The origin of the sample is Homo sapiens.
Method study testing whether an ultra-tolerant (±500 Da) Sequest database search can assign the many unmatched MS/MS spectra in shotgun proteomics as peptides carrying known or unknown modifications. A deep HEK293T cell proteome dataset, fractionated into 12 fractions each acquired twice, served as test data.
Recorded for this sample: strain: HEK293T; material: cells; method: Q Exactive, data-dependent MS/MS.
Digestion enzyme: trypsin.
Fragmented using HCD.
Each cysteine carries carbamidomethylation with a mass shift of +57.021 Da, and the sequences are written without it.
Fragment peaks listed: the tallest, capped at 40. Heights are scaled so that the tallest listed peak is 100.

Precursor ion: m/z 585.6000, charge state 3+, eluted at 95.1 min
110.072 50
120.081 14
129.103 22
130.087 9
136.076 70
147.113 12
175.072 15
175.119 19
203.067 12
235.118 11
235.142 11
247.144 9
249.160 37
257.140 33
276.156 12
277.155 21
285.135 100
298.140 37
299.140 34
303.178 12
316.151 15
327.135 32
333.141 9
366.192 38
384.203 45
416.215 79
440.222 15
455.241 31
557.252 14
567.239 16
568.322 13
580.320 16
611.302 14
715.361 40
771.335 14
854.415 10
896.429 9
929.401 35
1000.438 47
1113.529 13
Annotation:
* 110.072 = imm H
* 136.076 = imm Y
* 175.072 = a(2)
* 175.119 = y(1)
* 203.067 = b(2)
* 298.140 = b(3)-H2O
* 303.178 = y(2)
* 316.151 = b(3)
* 440.222 = IYY internal
* 611.302 = y(5)
* 771.335 = y(6)
* 929.401 = y(8)
* 1000.438 = y(9)
* 1113.529 = y(10)
Best candidate: DSIYYIAGTCGNHQR
Confidence: very likely
Calculated mass: 1753.7842 Da
Error: -3.4 ppm
Protein match: Kelch repeat and BTB domain-containing protein 8 (KBTBD8, Q8NFY9)
Residues: 481-495
Species: Homo sapiens
Observed mass: 1753.778 Da